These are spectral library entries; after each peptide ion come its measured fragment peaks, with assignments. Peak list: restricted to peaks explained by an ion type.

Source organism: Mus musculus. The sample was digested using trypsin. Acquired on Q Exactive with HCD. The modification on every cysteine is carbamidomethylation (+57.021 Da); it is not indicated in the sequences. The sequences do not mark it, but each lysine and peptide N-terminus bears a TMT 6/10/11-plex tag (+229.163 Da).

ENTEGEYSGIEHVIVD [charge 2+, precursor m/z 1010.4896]
110.072 999 imm H
136.076 174 imm Y
209.140 139 int(HV-CO)
230.170 186 tag ion
237.135 80 int(HV)
239.114 33 int(EH-CO)
249.098 112 int(EH-H2O)
267.109 177 int(EH)
331.218 36 a1
359.212 96 b1
366.178 87 int(EHV)
437.216 38 int(GIEH)
473.257 76 b2
574.304 38 b3
703.345 155 b4
760.367 51 b5
774.362 69 y14++
779.853 33 b12-NH3++
788.358 166 b12++
788.861 188 b12++ M+1
889.411 306 b6
1052.475 78 b7
1139.506 40 b8
1196.528 188 b9
1309.614 87 b10
1438.655 207 b11
1439.658 254 b11 M+1
Assignment confidence: confident, 99%

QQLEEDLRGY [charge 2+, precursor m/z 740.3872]
136.076 101 imm Y
230.170 999 tag ion
330.234 143 a1
358.229 281 b1
378.177 103 y3-NH3
486.288 268 b2
508.288 831 y4
599.371 123 b3
621.339 74 b8++
728.414 165 b4
857.456 86 b5
972.484 413 b6
Assignment confidence: confident, 99%